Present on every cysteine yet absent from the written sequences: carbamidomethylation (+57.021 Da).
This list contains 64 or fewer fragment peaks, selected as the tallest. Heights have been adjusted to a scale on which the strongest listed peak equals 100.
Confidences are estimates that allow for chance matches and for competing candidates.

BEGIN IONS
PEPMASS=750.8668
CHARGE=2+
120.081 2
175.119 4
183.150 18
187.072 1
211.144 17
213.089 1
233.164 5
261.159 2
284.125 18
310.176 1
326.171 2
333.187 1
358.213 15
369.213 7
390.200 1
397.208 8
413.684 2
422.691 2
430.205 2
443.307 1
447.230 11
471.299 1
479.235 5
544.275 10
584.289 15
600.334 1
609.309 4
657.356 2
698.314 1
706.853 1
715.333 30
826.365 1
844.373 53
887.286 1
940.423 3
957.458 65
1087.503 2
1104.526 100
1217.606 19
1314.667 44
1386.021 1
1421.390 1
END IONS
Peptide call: ADPLFLEMHNSAR (0.99)
Mods: none
Chemical formula: C65H101N19O20S
Mass error: -0.0 ppm
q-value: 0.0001
Protein match: EIF-2-alpha kinase activator GCN1 (LOC113504678, A0A7E5WRW0)
Residues: 2450-2462
Protein's organism: Trichoplusia ni
Annotated peaks:
- 120.081: immonium F
- 175.119: y1
- 183.150: internal-PL-CO
- 187.072: b2
- 211.144: internal-PL
- 213.089: internal-DP
- 233.164: internal-LF-CO
- 261.159: internal-LF
- 284.125: b3
- 326.171: internal-DPL
- 333.187: y3
- 358.213: internal-PLF
- 369.213: a4
- 390.200: internal-FLE
- 397.208: b4
- 413.684: y7-H2O++
- 422.691: y7++
- 430.205: y4-NH3
- 447.230: y4
- 471.299: internal-PLFL
- 479.235: y8++
- 544.275: b5
- 584.289: y5
- 609.309: y10++
- 657.356: b6
- 698.314: y6-NH3
- 715.333: y6
- 826.365: y7-H2O
- 844.373: y7
- 940.423: y8-NH3
- 957.458: y8
- 1087.503: y9-NH3
- 1104.526: y9
- 1217.606: y10
- 1314.667: y11

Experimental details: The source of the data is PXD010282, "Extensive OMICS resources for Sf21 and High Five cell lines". The study's record names Spodoptera frugiperda and Trichoplusia ni. Experimental condition: strain: High Five; material: cells; extract: tryptic peptides, high pH reversed-phase prefractionated; method: MaxQuant Andromeda peak list, HCD FTMS. enzyme=trypsin. Fragments with a clear isotope pattern were recalculated as singly charged ions.